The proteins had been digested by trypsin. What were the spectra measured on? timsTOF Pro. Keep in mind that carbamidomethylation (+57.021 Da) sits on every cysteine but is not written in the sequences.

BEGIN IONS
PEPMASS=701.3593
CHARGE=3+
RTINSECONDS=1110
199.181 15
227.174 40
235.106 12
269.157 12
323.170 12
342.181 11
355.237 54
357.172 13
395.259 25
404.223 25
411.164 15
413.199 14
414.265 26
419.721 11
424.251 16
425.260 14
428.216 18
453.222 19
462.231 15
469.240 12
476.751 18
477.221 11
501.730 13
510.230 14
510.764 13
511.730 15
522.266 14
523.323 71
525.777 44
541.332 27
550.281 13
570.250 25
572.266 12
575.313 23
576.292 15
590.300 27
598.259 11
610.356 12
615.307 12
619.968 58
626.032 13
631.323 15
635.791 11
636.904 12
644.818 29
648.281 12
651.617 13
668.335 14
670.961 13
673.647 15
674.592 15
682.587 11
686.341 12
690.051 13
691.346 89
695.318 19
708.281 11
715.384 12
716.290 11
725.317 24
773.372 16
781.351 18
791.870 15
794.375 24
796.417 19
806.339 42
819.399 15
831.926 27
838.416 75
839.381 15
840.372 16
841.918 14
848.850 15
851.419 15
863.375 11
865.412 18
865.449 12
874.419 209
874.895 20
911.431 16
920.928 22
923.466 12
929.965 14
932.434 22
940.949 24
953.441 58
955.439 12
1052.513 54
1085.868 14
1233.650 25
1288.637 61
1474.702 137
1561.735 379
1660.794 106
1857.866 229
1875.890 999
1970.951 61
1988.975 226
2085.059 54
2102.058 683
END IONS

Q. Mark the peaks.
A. 404.223 = y4 | 590.300 = y5 | 691.346 = y6 | 838.416 = y7 | 953.441 = y8 | 477.221 = y8^2 | 1052.513 = y9 | 576.292 = y10^2 | 1288.637 = y11 | 644.818 = y11^2 | 1474.702 = y13 | 1561.735 = y14 | 1660.794 = y15 | 874.419 = y16^2 | 1875.890 = y17 | 1988.975 = y18 | 227.174 = b2 | 355.237 = b3 | 541.332 = b5 | 525.777 = b10^2 | 575.313 = b11^2 | 865.412 = y16-H2O^2 | 1857.866 = y17-H2O | 1970.951 = y18-H2O | 424.251 = b4-H2O | 523.323 = b5-H2O | 610.356 = b6-H2O | 796.417 = b8-H2O | 199.181 = a2 | 2102.058 = prec

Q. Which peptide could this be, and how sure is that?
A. IIQSVSGEHVVN(deam)FTWAASR, very high